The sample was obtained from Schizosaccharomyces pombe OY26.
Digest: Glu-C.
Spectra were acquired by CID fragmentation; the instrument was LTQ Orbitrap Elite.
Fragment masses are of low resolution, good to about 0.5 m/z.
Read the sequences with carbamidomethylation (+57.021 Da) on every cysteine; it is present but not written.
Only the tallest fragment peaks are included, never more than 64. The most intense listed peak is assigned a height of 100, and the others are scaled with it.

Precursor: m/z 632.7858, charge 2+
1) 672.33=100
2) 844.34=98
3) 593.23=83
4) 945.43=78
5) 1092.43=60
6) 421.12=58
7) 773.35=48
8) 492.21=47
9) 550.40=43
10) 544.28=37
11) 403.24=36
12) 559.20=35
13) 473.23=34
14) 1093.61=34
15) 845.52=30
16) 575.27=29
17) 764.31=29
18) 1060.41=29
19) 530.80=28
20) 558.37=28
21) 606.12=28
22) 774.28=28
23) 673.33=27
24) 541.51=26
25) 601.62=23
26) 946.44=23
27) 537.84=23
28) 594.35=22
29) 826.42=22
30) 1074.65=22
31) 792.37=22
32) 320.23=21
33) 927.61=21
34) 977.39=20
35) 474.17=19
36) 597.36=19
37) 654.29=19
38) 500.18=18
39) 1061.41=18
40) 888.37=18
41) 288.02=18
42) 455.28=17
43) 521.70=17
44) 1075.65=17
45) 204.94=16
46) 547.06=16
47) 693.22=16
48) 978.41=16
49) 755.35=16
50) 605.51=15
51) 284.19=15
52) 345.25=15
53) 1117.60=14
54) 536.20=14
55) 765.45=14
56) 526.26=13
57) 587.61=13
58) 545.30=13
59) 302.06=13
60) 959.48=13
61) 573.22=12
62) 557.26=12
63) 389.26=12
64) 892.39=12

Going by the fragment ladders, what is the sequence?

Precursor: m/z 632.7858; charge: 2+; neutral mass: 1263.557 Da.

Series: y; read from: C-terminus; start: water plus a proton (19.018):
y ion 204.94: +185.92 = a gap (could be W, or A + D, or E + G, or S + V, in either order)
y ion 421.12: +216.18 = a gap (could be D + T, or E + S, in either order)
y ion 492.21: +71.09 = A
y ion 593.23: +101.02 = T
y ion 792.37: +199.14 = a gap (could be A + K/Q, in either order)
y ion 977.39: +185.02 = a gap (could be A + N, or G + K/Q, in either order)
y ion 1092.43: +115.04 = D
Beyond the last y ion, up to the whole peptide (MH+): 172.13 = a gap (could be A + T, or D + G, in either order)

b ions read from the N-terminal end; the starting point is a proton (1.007):
b ion 288.02: +287.01 = a gap (could be M + R, or T + W, in either order)
b ion 345.25: +57.23 = G
b ion 473.23: +127.98 = K/Q
b ion 544.28: +71.05 = A
b ion 672.33: +128.05 = K/Q
b ion 773.35: +101.02 = T
b ion 844.34: +70.99 = A
b ion 945.43: +101.09 = T
b ion 1060.41: +114.98 = D
b ion 1117.60: +57.19 = G
Mass difference, last b ion to MH+ minus H2O: 128.95 = E

Partial sequence: [172.13]DG(K/Q)A(K/Q)TATDGE.

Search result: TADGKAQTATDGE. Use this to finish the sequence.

172.13: TA, 172.085 by calculation
The peptide's calculated mass is 1263.558 Da.

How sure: 99%
Peak assignments:
mz,ion
204.94,y2
288.02,b3
302.06,y3-H2O
345.25,b4
421.12,y4
455.28,b5-H2O
473.23,b5
492.21,y5
526.26,b6-H2O
544.28,b6
545.30,b6+i
559.20,b12^2
593.23,y6
594.35,y6+i
654.29,b7-H2O
672.33,b7
673.33,b7+i
755.35,b8-H2O
773.35,b8
792.37,y8
826.42,b9-H2O
844.34,b9
845.52,b9+i
945.43,b10
946.44,b10+i
977.39,y10
978.41,y10+i
1060.41,b11
1061.41,b11+i
1092.43,y11
1093.61,y11+i
1117.60,b12